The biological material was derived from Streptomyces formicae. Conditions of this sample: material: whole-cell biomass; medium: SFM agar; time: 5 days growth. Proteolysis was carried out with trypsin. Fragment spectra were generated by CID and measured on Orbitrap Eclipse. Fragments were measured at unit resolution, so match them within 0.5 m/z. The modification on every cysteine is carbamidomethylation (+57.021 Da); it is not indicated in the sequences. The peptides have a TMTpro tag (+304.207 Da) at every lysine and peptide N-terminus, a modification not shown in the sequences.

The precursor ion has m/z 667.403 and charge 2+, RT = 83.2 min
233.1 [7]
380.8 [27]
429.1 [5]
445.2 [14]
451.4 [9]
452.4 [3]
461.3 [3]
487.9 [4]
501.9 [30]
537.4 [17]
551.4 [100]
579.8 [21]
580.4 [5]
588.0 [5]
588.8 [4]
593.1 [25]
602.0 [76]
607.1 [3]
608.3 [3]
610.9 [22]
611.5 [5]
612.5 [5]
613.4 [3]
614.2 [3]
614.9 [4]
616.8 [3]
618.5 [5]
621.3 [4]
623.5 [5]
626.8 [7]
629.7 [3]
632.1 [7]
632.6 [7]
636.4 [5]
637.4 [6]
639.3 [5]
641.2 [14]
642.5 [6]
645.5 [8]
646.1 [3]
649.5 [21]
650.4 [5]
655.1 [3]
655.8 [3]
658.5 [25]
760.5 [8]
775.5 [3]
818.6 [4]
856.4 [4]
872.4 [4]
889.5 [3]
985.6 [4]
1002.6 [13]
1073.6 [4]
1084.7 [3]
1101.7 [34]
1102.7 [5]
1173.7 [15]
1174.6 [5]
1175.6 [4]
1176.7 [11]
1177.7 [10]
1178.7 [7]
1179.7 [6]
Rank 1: RLADELVTL (98%)
Mods: only the fixed ones
Molecular formula: C53[13C]7H105N13[15N]2O18
Explained intensity: 57%
Observed mass: 1332.791 Da
Cleavage: one end was not made by the enzyme
Order not shown by the fragments: L2-A3
Matched peaks: y2 at 233.1, b1 at 461.3, b3 at 645.5, b4^2+ at 380.8, b5 at 889.5, b6 at 1002.6, b6^2+ at 501.9, b7 at 1101.7, b7^2+ at 551.4, b8^2+ at 602.0, b5-NH3 at 872.4, b6-NH3 at 985.6, b7-NH3 at 1084.7, b8-H2O^2+ at 593.1, a7 at 1073.6, y4 or b5^2+ at 445.2, b4 or y7 at 760.5, precursor-H2O^2+ at 658.5, b7 isotope at 1102.7